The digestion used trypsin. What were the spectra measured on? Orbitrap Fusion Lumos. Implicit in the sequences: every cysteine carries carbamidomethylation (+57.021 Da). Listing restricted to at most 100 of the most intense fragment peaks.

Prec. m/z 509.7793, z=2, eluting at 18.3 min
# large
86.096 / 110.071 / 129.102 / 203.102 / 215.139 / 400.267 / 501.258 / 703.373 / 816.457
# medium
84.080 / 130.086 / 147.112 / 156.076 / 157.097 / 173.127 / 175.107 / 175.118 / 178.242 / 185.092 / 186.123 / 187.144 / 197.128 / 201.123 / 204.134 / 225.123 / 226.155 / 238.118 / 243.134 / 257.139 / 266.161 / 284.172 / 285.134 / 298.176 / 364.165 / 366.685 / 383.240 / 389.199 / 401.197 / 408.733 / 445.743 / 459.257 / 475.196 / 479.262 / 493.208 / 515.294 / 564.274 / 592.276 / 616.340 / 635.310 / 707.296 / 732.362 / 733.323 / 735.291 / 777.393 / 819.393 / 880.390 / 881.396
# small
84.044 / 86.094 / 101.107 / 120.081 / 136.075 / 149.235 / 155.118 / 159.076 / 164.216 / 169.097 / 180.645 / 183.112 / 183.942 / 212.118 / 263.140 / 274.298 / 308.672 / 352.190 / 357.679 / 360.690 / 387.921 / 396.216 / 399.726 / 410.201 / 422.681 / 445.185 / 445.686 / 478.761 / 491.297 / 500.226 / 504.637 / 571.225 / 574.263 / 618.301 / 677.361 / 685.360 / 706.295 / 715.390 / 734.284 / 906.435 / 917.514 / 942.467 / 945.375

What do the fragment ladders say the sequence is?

The 2+ precursor ion, m/z 509.7793, has neutral mass 1017.544 Da.

y-ion ladder, read starting at the C-terminus, from H2O plus a proton (19.018):
y1 175.118: +156.100 = R
y3 400.267: +225.149 = a gap that could be K + P
y4 515.294: +115.027 = D
y5 616.340: +101.046 = T
y6 703.373: +87.033 = S
y7 816.457: +113.084 = L/I
Interval from the last y ion to the full peptide (MH+): 202.09 = a gap that could be A + M, or T + T

Sequence with mass gaps: [202.09 Da]LSTD[225.149 Da]R. L stands for leucine or isoleucine, which have the same mass.

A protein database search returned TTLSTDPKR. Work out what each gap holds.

TT weighs 202.095, for the gap of 202.09.
PK weighs 225.148, for the gap of 225.149.
Total: 1017.545 Da calculated, 1017.544 Da from the precursor.

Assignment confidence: confident, 99%
Fragment matches: 175.118 = y1+, 400.267 = y3+, 515.294 = y4+, 616.340 = y5+, 308.672 = y5++, 703.373 = y6+, 352.190 = y6++, 816.457 = y7+, 408.733 = y7++, 459.257 = y8++, 203.102 = b2+, 383.240 = y3-NH3+, 685.360 = y6-H2O+, 399.726 = y7-H2O++, 185.092 = b2-H2O+, 298.176 = b3-H2O+, 175.107 = a2+, 84.080 = imm. K-NH3, 86.096 = imm. L/I, 101.107 = imm. K
Likely co-fragmented peptide: HFDGNYHK [z=2] - 147.112 = y1+, 284.172 = y2+, 285.134 = b2+, 571.225 = b5+, 618.301 = y5+, 733.323 = y6+, 734.284 = b6+, 880.390 = y7+